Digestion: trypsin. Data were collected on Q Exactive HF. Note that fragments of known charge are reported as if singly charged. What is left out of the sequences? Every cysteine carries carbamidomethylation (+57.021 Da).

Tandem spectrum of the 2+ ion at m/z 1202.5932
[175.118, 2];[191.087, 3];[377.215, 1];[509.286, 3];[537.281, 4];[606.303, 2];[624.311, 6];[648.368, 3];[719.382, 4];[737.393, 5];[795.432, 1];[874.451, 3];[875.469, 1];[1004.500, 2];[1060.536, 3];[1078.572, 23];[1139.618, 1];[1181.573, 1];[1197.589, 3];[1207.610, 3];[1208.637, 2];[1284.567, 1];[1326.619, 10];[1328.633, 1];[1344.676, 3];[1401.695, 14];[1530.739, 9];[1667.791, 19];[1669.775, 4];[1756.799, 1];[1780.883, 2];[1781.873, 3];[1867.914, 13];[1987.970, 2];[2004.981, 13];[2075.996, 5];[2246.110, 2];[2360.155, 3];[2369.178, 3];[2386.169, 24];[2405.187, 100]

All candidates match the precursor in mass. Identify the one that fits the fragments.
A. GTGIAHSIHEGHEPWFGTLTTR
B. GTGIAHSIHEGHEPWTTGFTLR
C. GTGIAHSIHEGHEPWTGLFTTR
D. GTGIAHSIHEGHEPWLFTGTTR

Result: A, GTGIAHSIHEGHEPWFGTLTTR.

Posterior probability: 99%
Fragment annotation: 1078.572 y9, 1667.791 y14, 1401.695 y12, 2004.981 y17, 1867.914 y16, 1326.619 b13, 1530.739 y13, 624.311 b7, 737.393 b8, 2075.996 y18, 537.281 b6, 719.382 b8-H2O, 874.451 b9, 1781.873 y15 13C, 1344.676 y11, 1197.589 b12, 1207.610 y10, 648.368 y6, 1060.536 b11, 509.286 a6, 1780.883 y15, 606.303 b7-H2O, 175.118 y1, 2246.110 y20, 1987.970 y17-NH3, 1756.799 b16, 795.432 y7, 377.215 y3